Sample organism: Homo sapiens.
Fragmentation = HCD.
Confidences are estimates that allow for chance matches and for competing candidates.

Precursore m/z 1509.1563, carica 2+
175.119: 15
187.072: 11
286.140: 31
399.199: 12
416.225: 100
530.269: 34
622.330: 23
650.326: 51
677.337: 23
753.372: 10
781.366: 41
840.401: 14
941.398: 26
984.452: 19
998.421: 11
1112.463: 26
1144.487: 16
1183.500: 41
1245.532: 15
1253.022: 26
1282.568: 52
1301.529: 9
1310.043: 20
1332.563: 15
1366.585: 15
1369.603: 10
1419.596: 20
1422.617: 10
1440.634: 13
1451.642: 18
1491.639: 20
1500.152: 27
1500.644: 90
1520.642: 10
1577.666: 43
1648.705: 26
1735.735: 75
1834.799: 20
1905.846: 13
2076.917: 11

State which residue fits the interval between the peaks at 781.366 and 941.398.
A difference of 160.032 is observed; it matches cysteine (C) with carbamidomethylation, residue mass 160.031.

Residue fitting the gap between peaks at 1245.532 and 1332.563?
The separation is 87.031, consistent with serine (S) at residue mass 87.032.

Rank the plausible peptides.
DAVINHMC[Carbamidomethyl]GNAVSAGTSSTC[Carbamidomethyl]GSYFNPGSR, probability 0.99

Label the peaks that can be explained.
416.225 -> y4, 1500.644 -> prec-NH3^2, 1735.735 -> y17, 1282.568 -> b12, 650.326 -> b6, 1577.666 -> y15, 781.366 -> b7, 1183.500 -> b11, 530.269 -> y5, 286.140 -> b3, 1500.152 -> prec-H2O^2, 941.398 -> b8, 1112.463 -> b10, 1253.022 -> y24^2, 1648.705 -> y16, 677.337 -> y6, 622.330 -> a6, 1419.596 -> y13, 1310.043 -> y25^2, 1834.799 -> y18, 984.452 -> y9, 1451.642 -> y28^2, 1144.487 -> y10, 1332.563 -> y12, 1245.532 -> y11, 1366.585 -> y26^2, 175.119 -> y1, 840.401 -> y7, 1440.634 -> b14, 1905.846 -> y19, 399.199 -> y4-NH3, 998.421 -> b9, 187.072 -> b2, 2076.917 -> y21, 753.372 -> a7, 1369.603 -> b13, 1520.642 -> y14, 1422.617 -> b14-H2O

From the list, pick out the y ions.
y1, y4, y5, y6, y7, y9, y10, y11, y12, y13, y14, y15, y16, y17, y18, y19, y21, y24, y25, y26 and y28.

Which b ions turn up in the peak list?
b2, b3, b6, b7, b8, b9, b10, b11, b12, b13 and b14.

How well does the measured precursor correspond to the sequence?
Expected m/z 1509.1504; deviation +3.9 ppm.